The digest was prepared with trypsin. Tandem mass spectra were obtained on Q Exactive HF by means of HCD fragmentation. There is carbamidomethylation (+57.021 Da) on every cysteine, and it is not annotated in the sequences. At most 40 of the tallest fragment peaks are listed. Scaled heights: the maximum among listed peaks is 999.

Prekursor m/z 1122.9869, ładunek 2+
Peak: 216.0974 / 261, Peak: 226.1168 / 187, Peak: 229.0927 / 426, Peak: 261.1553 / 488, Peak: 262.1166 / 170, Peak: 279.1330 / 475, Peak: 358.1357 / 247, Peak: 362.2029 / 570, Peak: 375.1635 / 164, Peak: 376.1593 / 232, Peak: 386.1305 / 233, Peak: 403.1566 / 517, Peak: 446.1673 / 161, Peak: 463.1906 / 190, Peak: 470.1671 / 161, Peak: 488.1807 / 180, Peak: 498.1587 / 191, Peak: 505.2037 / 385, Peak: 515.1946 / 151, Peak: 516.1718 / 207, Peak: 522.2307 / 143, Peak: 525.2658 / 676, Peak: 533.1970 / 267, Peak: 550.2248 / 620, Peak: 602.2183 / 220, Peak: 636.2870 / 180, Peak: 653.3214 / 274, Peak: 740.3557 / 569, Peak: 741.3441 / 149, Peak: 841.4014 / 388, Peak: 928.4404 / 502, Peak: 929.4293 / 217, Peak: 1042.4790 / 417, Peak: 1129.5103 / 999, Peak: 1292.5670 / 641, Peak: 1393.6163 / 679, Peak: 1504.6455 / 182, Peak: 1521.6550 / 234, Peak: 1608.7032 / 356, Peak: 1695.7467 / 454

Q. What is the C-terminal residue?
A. K = lysine.

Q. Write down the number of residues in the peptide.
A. Length: 20 residues.

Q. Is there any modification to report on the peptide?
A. No, none to report.

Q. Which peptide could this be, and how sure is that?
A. SSNNFSSQTYSNSTSQYTNK
Reliability: near certain, 99%
Other possibilities: none

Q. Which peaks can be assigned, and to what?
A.
| m/z | ion |
|---|---|
| 261.1553 | y2+ |
| 362.2029 | y3+ |
| 525.2658 | y4+ |
| 653.3214 | y5+ |
| 740.3557 | y6+ |
| 841.4014 | y7+ |
| 928.4404 | y8+ |
| 1042.4790 | y9+ |
| 1129.5103 | y10+ |
| 1292.5670 | y11+ |
| 1393.6163 | y12+ |
| 1608.7032 | y14+ |
| 1695.7467 | y15+ |
| 403.1566 | b4+ |
| 550.2248 | b5+ |
| 1504.6455 | y13-NH3+ |
| 386.1305 | b4-NH3+ |
| 533.1970 | b5-NH3+ |
| 375.1635 | a4+ |
| 522.2307 | a5+ |
| 216.0974 | int. SQ |
| 229.0927 | int. NN |
| 262.1166 | int. NF |
| 376.1593 | int. NNF |
| 463.1906 | int. SNNF |

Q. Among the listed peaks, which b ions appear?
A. b4 and b5.

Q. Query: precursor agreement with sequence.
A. Compared with the calculated m/z (1122.9856), the error amounts to +1.1 ppm.

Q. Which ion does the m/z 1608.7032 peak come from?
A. Peak at m/z 1608.7032, assigned y14+: the last 14 residues (SQTYSNSTSQYTNK), charge 1+.